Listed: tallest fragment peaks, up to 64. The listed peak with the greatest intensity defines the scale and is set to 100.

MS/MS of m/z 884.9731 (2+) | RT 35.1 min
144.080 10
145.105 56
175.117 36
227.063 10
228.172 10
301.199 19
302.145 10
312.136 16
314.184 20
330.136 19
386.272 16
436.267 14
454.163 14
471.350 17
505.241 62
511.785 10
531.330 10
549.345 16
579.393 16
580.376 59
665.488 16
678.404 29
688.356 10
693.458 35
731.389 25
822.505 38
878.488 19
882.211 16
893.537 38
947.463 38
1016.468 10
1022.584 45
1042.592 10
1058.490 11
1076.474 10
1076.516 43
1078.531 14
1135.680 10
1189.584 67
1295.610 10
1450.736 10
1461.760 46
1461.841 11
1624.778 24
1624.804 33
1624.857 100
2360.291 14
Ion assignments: 175.117: y1 +R, 505.241: y5, 947.463: y9, 1076.474: y10 +E, 1189.584: y11 +L, 1461.760: y12 +K[+144.1021], 731.389: y12²⁺, 580.376: b2 +[+144.1021]-YK[+144.1021], 693.458: b3 +L, 822.505: b4 +E, 893.537: b5 +A, 1022.584: b6 +E, 511.785: b6²⁺, 1135.680: b7 +I, 1058.490: y10-H2O
Peptide: [+144.1021]-YK[+144.1021]LEAEIEGSGER
P(correct): 0.99
Mods: an iTRAQ 4-plex tag on the N-terminus and an iTRAQ 4-plex tag on K2
Chemical formula: C71[13C]6H125N19[15N]2O26
Monoisotopic mass: 1767.9247 Da
Precursor mass error: +3.9 ppm
Explained intensity: 45%
Cleavages seen: 9 of 12
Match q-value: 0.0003

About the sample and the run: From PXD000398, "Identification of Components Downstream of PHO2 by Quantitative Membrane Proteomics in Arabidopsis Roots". The sample is from Arabidopsis thaliana. Conditions of this sample: material: root; fraction: SCX fraction 48. Protein cleavage by trypsin. Instrument = TripleTOF 5600.